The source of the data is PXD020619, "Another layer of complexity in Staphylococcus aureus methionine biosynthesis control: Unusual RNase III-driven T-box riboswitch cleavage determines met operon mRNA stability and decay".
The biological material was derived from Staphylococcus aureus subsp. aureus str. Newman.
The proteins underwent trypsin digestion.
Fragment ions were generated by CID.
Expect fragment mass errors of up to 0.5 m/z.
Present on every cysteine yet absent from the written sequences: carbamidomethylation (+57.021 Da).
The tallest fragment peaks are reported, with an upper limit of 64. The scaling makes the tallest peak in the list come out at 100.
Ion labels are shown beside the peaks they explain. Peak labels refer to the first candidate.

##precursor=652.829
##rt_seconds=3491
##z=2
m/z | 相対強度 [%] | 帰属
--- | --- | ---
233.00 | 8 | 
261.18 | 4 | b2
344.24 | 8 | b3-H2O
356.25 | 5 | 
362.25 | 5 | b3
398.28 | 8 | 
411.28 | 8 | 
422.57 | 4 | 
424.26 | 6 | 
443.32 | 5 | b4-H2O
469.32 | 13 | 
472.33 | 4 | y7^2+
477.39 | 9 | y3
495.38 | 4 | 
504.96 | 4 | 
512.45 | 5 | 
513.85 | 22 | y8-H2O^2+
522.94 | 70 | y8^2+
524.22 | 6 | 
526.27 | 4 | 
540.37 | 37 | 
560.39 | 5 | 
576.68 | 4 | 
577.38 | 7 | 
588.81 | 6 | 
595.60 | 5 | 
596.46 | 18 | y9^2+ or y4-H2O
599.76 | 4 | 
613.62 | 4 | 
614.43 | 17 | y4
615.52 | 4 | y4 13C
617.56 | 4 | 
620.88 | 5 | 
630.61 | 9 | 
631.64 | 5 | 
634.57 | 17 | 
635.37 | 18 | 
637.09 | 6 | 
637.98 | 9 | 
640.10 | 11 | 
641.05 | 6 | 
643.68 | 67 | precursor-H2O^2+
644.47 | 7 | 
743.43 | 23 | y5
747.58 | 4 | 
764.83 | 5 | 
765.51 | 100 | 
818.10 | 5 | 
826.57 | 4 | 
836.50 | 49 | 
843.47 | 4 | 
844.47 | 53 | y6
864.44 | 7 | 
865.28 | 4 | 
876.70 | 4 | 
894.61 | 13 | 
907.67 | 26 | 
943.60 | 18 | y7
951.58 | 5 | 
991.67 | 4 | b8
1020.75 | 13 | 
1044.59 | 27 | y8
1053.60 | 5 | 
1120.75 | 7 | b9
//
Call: LFTVTEHYER(+10.01)
P(correct): 99%
Runners-up: none
Modified residues: a heavy SILAC label on R10; Elemental formula: C53[13C]6H87N11[15N]4O18; Calculated monoisotopic mass: 1303.6436 Da; Intensity explained: 43%; Bonds covered: 8 of 9; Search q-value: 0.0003; Taxon: Staphylococcus aureus; Residues whose order the peaks leave open: L1-F2